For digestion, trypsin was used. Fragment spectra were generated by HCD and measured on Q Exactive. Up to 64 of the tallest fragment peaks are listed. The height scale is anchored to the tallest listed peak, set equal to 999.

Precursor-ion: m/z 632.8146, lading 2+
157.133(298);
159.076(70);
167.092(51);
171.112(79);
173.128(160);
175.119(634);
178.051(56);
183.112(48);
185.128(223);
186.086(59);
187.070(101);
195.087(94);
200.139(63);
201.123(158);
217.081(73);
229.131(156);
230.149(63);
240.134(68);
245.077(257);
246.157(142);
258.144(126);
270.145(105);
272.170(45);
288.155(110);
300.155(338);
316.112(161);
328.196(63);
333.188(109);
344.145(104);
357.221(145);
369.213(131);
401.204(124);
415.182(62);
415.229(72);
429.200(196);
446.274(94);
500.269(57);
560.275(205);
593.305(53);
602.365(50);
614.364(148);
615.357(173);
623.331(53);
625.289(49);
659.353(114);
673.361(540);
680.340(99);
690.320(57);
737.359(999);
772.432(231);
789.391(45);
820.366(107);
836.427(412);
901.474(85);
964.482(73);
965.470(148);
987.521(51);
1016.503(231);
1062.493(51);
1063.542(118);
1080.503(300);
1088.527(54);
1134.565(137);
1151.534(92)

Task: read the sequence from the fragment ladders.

The 2+ precursor at m/z 632.8146 corresponds to a neutral mass of 1263.615 Da.

Beginning at water plus a proton (19.018), read the y ions from the C-terminus:
y1 175.119: +156.101 = R
y2 246.157: +71.038 = A
y3 333.188: +87.031 = S
y4 446.274: +113.086 = L/I
y5 593.305: +147.031 = M(+15.99)
y6 680.340: +87.035 = S
y7 737.359: +57.019 = G
y8 836.427: +99.068 = V
y9 965.470: +129.043 = E
y10 1080.503: +115.033 = D
y11 1151.534: +71.031 = A
From the last y ion up to MH+: 113.09 = L/I

b ladder, starting at 1.007 for a proton, read from the N-terminus:
b2 185.128: +184.121 = a gap that could be A + L/I
b3 300.155: +115.027 = D
b4 429.200: +129.045 = E

The matched peptide is LADEVGSM[Oxidation]ISAR, calculated mass 1263.613 Da. Note that the steps do not separate L from I.

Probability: 99%
Ions assigned: a2 = 157.133 | int. SA = 159.076 | int. IS-28 = 173.128 | y1 = 175.119 | int. IS-18 = 183.112 | b2 = 185.128 | int. AD = 187.070 | int. IS = 201.123 | int. DE-28 = 217.081 | y2-17 = 229.131 | int. DE = 245.077 | y2 = 246.157 | b3 = 300.155 | int. ADE = 316.112 | y3 = 333.188 | int. DEV = 344.145 | a4 = 401.204 | int. ADEV = 415.182 | b4 = 429.200 | y4 = 446.274 | y5 = 593.305 | y7-64 = 673.361 | y6 = 680.340 | y7 = 737.359 | y8-64 = 772.432 | y8 = 836.427 | y9-64 = 901.474 | y9 = 965.470 | y10-64 = 1016.503 | y10-18 = 1062.493 | y10 = 1080.503 | y11 = 1151.534